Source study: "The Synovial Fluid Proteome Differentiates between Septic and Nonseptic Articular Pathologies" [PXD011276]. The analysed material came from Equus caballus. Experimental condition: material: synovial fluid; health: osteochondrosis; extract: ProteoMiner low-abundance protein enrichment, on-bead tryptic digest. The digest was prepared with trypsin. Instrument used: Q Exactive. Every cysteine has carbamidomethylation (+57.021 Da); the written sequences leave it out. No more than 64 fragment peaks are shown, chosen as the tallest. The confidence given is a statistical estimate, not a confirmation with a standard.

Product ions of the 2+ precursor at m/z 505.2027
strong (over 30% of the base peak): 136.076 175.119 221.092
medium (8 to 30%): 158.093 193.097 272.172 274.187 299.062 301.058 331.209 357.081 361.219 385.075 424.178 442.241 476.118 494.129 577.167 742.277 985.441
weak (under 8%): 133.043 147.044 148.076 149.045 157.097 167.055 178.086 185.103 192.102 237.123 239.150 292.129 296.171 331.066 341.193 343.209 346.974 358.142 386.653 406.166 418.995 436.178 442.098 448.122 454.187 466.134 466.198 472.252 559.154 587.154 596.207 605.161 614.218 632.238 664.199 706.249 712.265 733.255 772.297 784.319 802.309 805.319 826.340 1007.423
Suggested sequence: no reliable match
Observed mass: 1008.391 Da